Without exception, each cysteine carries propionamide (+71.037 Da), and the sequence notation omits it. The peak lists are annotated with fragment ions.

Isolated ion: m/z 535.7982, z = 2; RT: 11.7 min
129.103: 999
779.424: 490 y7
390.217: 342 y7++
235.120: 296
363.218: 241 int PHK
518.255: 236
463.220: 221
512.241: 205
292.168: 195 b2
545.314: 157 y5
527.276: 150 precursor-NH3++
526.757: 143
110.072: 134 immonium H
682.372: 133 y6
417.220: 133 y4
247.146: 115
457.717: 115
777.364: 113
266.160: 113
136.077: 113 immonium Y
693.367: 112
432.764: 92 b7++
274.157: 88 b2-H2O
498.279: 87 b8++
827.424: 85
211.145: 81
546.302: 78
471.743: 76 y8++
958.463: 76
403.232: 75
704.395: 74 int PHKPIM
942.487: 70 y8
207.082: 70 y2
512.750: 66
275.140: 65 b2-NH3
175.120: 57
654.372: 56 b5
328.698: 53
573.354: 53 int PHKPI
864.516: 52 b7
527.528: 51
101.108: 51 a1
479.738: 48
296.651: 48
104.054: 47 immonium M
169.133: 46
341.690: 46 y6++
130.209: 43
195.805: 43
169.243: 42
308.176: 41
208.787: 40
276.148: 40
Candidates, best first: {"KYPHKPIMG": 0.99}
PTMs: none; Elemental formula: C50H79N13O11S; Backbone bonds with an ion: 7 of 8; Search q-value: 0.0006; Protein: Acetyltransferase (SAMN02745219_01243, A0A1M6ELP2); Protein positions: 373-381; Termini: one end was not made by the enzyme

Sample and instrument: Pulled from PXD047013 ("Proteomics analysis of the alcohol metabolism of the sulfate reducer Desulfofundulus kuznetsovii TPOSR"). The sample originates from Desulfofundulus sp. TPOSR. Sample conditions: strain: TPOSR (DSM 110707); genome: GCF_011393055.1; material: cells; treatment: lactate (20 mM) as electron donor; time: mid-exponential phase. Digestion of the proteins employed trypsin. Fragmentation by HCD; spectra measured on Orbitrap Exploris 480.